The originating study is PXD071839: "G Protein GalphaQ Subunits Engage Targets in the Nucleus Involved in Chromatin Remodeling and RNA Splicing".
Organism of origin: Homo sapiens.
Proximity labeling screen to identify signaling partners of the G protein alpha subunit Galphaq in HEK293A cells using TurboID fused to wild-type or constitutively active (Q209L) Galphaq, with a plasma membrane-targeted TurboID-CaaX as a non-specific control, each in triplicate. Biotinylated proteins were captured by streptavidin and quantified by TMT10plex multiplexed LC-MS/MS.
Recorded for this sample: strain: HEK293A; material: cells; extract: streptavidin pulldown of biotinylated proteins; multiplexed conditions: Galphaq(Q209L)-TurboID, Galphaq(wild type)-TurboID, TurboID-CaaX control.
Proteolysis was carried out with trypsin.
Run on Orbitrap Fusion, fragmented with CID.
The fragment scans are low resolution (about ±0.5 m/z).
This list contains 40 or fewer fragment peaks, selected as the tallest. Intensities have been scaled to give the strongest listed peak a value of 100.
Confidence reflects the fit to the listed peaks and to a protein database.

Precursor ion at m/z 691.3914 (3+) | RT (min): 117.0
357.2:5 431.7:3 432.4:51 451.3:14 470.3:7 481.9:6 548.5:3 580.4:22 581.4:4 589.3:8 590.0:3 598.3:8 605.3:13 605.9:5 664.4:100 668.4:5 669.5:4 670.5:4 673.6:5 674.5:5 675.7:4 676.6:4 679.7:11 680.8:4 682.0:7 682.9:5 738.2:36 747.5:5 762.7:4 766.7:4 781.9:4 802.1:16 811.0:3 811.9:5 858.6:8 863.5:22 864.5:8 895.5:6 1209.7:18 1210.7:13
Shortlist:
  NEIIQSPISQVPSVEK[TMTpro] (prob. 99%)
Theoretical neutral mass: 2071.1486 Da
Precursor mass error: +1.8 ppm
Share of listed intensity explained: 57%
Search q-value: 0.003
Source protein: Zinc finger FYVE domain-containing protein 16 (ZFYVE16, Q7Z3T8)
Taxon: Homo sapiens
Observed mass: 2071.152 Da
Residues the ladder does not order: N1-I3, S6-I8, S9-Q10, P12-V14
Peak identities: 451.3: y1+, 580.4: y2+, 863.5: y5+, 432.4: y5++, 481.9: y6++, 589.3: y8++, 738.2: y11++, 802.1: y12++, 858.6: y13++, 357.2: b3+, 470.3: b4+, 598.3: b5+, 895.5: b8+, 1209.7: b11+, 605.3: b11++, 668.4: b6-NH3+, 864.5: y5+ M+1, 1210.7: b11+ M+1